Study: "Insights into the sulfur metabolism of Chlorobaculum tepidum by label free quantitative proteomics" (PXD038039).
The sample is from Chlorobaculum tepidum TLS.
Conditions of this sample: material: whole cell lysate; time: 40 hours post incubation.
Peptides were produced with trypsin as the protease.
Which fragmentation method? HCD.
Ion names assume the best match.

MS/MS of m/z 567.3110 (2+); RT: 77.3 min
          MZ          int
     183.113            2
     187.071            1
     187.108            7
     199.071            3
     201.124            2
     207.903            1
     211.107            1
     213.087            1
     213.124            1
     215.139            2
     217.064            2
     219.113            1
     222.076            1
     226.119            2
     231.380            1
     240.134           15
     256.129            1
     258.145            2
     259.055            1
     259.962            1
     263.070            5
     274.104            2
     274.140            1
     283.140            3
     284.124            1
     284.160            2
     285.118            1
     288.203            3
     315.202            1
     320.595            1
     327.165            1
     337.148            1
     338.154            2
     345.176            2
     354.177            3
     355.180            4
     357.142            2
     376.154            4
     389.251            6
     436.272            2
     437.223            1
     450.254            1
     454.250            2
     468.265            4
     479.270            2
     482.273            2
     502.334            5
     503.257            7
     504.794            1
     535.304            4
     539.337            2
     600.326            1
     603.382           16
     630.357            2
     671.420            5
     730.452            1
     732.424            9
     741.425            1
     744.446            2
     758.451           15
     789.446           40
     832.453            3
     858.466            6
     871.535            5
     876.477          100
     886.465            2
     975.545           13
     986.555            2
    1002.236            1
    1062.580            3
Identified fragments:
876.477  y8
789.446  y7
603.382  y5
240.134  b3-H2O
975.545  y9
732.424  y6
187.108  int SV
858.466  y8-H2O
389.251  y3
502.334  y4
288.203  y2
1062.580  y10
215.139  int TL
345.176  b4
258.145  b3
274.104  int SGE
479.270  y9-H2O 2+
327.165  b4-H2O
256.129  int SVS-H2O
187.071  int GE
274.140  int SVS
Proposed sequence: ASVSGETLTIR (99%)
Elemental formula: C47H84N14O18
Monoisotopic mass: 1132.6088 Da
Backbone bonds with an ion: 9 of 10
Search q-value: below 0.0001
Observed mass: 1132.607 Da
Residues whose order the peaks leave open: I10-R11
Looks chimeric with: M(ox)DLSSLRPAK [z=2] - b2 263.070, y3 315.202, b3 376.154, y6 671.420, y7 758.451, y8 871.535